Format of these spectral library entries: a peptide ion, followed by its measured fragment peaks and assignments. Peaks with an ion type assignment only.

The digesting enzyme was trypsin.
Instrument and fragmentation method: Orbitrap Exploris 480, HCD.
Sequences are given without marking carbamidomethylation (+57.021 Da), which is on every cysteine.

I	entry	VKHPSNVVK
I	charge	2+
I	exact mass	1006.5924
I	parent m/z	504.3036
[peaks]
110.071, int 56 Imm-H
129.102, int 100 y_1-H2O
130.086, int 16 y_1-NH3
147.113, int 25 y_1
210.160, int 3 b_2-H2O
211.144, int 3 b_2-NH3
228.171, int 18 b_2
235.119, int 9 int(HP)
246.182, int 8 y_2
299.135, int 8 int(PSN)
301.148, int 3 int(SNV)
337.234, int 2 a_3
347.219, int 17 b_3-H2O
365.230, int 10 b_3
381.717, int 12 b_7^2
390.722, int 45 y_7^2
398.203, int 22 int(PSNV)
436.193, int 3 int(HPSN)
454.769, int 4 y_8^2
459.292, int 4 y_4
497.271, int 12 int(PSNVV)
546.324, int 11 y_5
625.366, int 4 y_6-H2O
643.377, int 98 y_6
663.358, int 5 b_6
744.414, int 4 b_7-H2O
762.425, int 26 b_7
780.436, int 28 y_7
861.497, int 4 b_8
Certainty: confident, 99%

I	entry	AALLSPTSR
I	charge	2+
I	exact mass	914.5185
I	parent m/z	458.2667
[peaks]
115.086, int 16 a_2
143.081, int 18 b_2
158.092, int 2 y_1-NH3
173.128, int 2 int(LS-CO)
175.119, int 14 y_1
185.092, int 2 int(SP)
189.087, int 5 int(TS)
199.108, int 2 int(PT)
199.181, int 15 int(LL-CO)
201.124, int 4 int(LS)
227.176, int 8 int(LL)
230.630, int 4 y_4^2
256.166, int 29 b_3
265.141, int 6 y_5-H2O^2
274.146, int 2 y_5^2
298.176, int 2 int(LSP)
314.208, int 2 int(LLS)
321.682, int 1 y_6-H2O^2
363.200, int 2 y_3
442.241, int 2 y_4-H2O
443.224, int 6 y_4-NH3
460.251, int 41 y_4
529.273, int 4 y_5-H2O
530.255, int 4 y_5-NH3
547.283, int 100 y_5
642.357, int 5 y_6-H2O
660.367, int 69 y_6
755.440, int 1 y_7-H2O
773.451, int 21 y_7
844.490, int 2 y_8
Certainty: confident, 99%

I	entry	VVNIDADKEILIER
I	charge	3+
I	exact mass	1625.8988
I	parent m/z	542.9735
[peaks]
171.149, int 100 a_2
175.119, int 59 y_1
199.144, int 31 b_2
343.161, int 10 int(NID)
417.246, int 18 y_3
530.330, int 36 y_4
601.324, int 40 y_10^2
643.414, int 30 y_5
657.867, int 17 y_11^2
706.375, int 11 y_12-NH3^2
714.887, int 38 y_12^2
764.424, int 14 y_13^2
772.456, int 45 y_6
900.551, int 24 y_7
1015.576, int 29 y_8
1086.615, int 25 y_9
1201.643, int 56 y_10
Certainty: confident, 99%

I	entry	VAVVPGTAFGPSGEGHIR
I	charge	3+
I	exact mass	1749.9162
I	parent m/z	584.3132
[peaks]
110.071, int 5 Imm-H
120.081, int 15 Imm-F
143.118, int 28 a_2
155.081, int 20 int(PG)
171.113, int 91 b_2
171.149, int 18 int(VV-CO)
175.119, int 12 y_1
199.144, int 5 int(VV)
238.119, int 17 int(PGT-H2O)
256.130, int 30 int(PGT)
270.182, int 98 b_3
288.204, int 5 y_2
327.166, int 29 int(PGTA)
341.255, int 12 a_4
369.249, int 7 b_4
426.720, int 15 y_8^2
455.231, int 14 y_9^2
474.235, int 12 int(PGTAF)
482.283, int 17 y_4
528.764, int 9 y_10^2
531.256, int 5 int(PGTAFG)
611.327, int 5 y_5
614.808, int 5 y_12^2
668.346, int 18 y_6
682.838, int 17 y_14-H2O^2
691.843, int 64 y_14^2
755.380, int 16 y_7
824.463, int 9 b_9-H2O
852.432, int 58 y_8
909.454, int 100 y_9
1056.521, int 59 y_10
1127.559, int 21 y_11
1228.602, int 5 y_12
1285.633, int 11 y_13
1382.675, int 5 y_14
Certainty: confident, 99%

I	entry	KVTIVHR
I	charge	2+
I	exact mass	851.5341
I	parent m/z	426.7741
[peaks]
110.071, int 5 Imm-H
158.092, int 1 y_1-NH3
175.119, int 18 y_1
187.144, int 3 int(TI-CO)
200.176, int 3 a_2
210.160, int 4 b_2-H2O
211.144, int 3 b_2-NH3
215.139, int 1 int(TI)
228.171, int 5 b_2
237.135, int 2 int(VH)
295.151, int 5 y_2-NH3
312.177, int 5 y_2
313.196, int 2 y_5^2
394.220, int 3 y_3-NH3
411.246, int 13 y_3
417.769, int 2 precursor-H2O^2
418.262, int 4 precursor-NH3^2
451.267, int 2 int(TIVH)
524.330, int 13 y_4
607.367, int 3 y_5-H2O
608.351, int 5 y_5-NH3
625.377, int 100 y_5
706.435, int 3 y_6-H2O
707.423, int 3 y_6-NH3
724.446, int 43 y_6
Certainty: confident, 99%